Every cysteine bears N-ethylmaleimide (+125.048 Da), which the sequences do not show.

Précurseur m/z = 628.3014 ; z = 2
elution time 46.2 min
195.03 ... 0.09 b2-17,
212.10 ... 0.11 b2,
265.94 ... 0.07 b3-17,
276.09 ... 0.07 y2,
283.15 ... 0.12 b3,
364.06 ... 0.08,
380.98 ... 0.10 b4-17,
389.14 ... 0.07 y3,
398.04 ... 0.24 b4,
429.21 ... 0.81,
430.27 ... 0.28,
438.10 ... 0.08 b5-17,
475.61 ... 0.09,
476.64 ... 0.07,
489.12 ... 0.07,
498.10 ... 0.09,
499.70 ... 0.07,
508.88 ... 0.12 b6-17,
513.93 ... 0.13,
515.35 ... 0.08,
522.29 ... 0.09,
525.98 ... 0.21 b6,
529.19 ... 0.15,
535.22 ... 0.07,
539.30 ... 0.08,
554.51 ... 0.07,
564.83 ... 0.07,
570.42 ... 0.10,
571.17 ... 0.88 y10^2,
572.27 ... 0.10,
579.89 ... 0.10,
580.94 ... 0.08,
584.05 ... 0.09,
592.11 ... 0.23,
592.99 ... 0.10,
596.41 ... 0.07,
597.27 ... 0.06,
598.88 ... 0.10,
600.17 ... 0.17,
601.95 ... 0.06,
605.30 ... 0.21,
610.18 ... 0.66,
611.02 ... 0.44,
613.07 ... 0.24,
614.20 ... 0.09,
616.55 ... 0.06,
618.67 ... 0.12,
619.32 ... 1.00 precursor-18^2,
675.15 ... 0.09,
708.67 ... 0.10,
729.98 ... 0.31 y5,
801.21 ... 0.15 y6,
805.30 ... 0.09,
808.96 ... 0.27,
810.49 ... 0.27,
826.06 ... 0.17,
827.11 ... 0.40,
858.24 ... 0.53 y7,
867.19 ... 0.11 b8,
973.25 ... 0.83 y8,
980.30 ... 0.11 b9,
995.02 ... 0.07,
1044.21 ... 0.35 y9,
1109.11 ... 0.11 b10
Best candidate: NPADGACLLEK
Confidence in the match: 99%
Other candidates: none close
Modified residues: only the fixed ones
Chemical formula: C53H86N14O19S
Calculated monoisotopic mass: 1254.5914 Da
Error: -2.5 ppm
Bonds covered: 9 of 10
Observed mass: 1254.588 Da

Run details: Enzyme: trypsin. Fragmentation was carried out by CID, with Orbitrap Fusion Lumos as the instrument. MS2 resolution: low (0.5 m/z tolerance).